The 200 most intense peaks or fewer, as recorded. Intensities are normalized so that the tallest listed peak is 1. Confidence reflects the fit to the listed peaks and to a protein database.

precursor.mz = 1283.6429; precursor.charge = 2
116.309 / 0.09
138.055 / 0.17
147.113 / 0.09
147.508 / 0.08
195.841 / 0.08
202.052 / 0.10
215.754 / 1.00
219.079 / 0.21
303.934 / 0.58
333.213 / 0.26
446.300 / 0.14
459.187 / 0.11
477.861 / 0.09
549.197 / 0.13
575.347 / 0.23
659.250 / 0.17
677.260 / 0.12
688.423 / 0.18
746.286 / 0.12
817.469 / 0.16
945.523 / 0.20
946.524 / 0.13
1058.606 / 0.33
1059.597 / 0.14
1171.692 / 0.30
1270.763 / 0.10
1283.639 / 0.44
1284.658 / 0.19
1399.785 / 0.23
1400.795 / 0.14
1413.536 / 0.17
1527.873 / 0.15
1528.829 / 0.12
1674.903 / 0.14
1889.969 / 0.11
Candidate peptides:
1) AM[Oxidation]SQDGASQFQEVILQELELSVK, 99%
Modified residues: oxidation on M2 | Chemical formula: C110H180N28O40S | Calculated monoisotopic mass: 2565.2632 Da | Bond coverage: 16 of 22 | Protein match: UTP--glucose-1-phosphate uridylyltransferase (Ugp2, Q91ZJ5) | Protein's organism: Mus musculus | Precursor neutral mass: 2565.271 Da | Order taken from the database: A1-M2, S3-D5, G6-A7, S8-Q9, S21-V22
Peak assignments: 147.113 y1 +K; 333.213 y3 +SV; 446.300 y4 +L; 575.347 y5 +E; 688.423 y6 +L; 817.469 y7 +E; 945.523 y8 +Q; 1058.606 y9 +L; 1171.692 y10 +I; 1270.763 y11 +V; 1399.785 y12 +E; 1527.873 y13 +Q; 1674.903 y14 +F; 219.079 b2 +AM[Oxidation]; 549.197 b5 +SQD; 677.260 b7 +GA; 659.250 b7-H2O; 746.286 b8-H2O; 1283.639 prec²⁺; 946.524 y8+i; 1400.795 y12+i

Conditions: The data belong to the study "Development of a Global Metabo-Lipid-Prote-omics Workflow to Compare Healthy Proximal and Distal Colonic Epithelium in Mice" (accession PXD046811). Sample from Mus musculus. Recorded for this sample: genotype: wild type; health: healthy. Digestion was done with trypsin. Spectra were recorded on Q Exactive HF-X using HCD fragmentation.